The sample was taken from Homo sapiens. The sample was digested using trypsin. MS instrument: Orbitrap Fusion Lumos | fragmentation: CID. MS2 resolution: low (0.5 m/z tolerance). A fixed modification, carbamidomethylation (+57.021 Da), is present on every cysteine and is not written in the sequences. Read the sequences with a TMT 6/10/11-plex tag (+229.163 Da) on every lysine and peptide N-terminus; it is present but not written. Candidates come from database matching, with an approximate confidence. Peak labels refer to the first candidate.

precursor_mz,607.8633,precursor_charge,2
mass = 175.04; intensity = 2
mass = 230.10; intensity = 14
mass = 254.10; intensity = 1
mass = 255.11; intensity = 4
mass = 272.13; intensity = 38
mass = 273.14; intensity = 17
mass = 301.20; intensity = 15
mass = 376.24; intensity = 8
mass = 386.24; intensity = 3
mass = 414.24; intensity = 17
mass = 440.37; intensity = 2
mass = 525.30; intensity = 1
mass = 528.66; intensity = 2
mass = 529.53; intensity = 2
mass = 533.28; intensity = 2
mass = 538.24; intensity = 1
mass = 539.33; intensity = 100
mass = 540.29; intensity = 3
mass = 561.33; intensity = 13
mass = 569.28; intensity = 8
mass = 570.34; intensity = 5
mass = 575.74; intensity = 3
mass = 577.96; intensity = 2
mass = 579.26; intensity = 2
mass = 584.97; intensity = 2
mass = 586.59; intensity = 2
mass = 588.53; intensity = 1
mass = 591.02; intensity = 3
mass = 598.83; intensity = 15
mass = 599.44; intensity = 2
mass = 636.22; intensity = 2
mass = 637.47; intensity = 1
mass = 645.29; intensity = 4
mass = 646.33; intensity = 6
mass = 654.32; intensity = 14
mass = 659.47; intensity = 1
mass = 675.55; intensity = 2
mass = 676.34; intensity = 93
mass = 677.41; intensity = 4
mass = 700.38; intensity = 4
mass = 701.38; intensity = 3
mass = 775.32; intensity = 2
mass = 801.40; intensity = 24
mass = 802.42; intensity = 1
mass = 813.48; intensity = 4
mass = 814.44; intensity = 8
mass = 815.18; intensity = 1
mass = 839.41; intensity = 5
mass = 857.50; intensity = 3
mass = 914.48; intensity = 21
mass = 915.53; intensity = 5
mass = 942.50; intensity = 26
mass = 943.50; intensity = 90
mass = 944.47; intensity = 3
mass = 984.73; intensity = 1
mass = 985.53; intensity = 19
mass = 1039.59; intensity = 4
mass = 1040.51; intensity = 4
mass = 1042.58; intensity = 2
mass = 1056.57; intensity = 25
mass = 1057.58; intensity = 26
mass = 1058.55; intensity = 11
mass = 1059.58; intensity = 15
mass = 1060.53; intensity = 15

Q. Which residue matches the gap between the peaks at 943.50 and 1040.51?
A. A difference of 97.01 is observed; it matches proline (P), residue mass 97.05.

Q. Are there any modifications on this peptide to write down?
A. None to report.

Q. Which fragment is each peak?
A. 175.04 y1; 255.11 y2-NH3; 272.13 y2; 386.24 b1; 440.37 b2-NH3; 598.83 precursor-H2O 2+; 645.29 y5; 700.38 b4-NH3; 814.44 b5; 943.50 b6; 944.47 b6 isotope; 1040.51 b7

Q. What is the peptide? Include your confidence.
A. RALFPEPR (95%)

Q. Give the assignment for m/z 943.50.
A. m/z 943.50 is assigned as b6, that is, the first 6 residues (RALFPE), charge 1+.